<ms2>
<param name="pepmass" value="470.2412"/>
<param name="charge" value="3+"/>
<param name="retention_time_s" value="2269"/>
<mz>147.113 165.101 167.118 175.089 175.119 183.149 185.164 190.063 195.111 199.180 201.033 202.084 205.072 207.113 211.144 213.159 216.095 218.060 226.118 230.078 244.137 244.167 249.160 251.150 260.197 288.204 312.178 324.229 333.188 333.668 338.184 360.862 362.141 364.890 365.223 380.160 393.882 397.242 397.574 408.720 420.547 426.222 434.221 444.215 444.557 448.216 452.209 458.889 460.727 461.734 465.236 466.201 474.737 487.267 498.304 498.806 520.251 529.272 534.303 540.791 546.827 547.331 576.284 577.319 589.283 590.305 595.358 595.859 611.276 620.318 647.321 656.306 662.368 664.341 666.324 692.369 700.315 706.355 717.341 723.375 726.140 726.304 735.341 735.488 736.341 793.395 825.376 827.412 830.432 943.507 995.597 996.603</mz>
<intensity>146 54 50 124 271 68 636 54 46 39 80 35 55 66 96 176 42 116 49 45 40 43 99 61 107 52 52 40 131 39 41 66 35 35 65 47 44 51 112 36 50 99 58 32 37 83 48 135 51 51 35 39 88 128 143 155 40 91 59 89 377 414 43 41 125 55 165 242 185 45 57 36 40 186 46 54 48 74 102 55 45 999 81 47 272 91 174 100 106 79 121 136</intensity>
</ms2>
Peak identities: {"175.119": "y1 +R", "312.178": "y2 +H", "426.222": "y3 +N", "589.283": "y4 +Y", "717.341": "y5 +Q", "830.432": "y6 +L", "943.507": "y7 +L", "540.791": "y8++ +H", "360.862": "y8+++", "393.882": "y9+++ +V", "230.078": "b2 +ND", "466.201": "b4 +VH", "692.369": "b6 +LL", "700.315": "y5-NH3", "202.084": "a2"}
ID: NDVHLLQYNHR (90%)
Elemental formula: C61H93N21O18
Precursor error: +0.7 ppm
Intensity explained: 13%
Bonds covered: 9 of 10
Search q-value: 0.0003
Stretches of unproven order: N1-D2

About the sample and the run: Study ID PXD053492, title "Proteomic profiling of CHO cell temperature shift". The sample was prepared from Cricetulus griseus. Sample conditions: strain: CHO-K1 (monoclonal antibody producing); material: cells; medium: SFM-II; treatment: 37 °C (no shift). Protein digestion was performed with trypsin. Fragment spectra were generated by HCD and measured on Orbitrap Eclipse.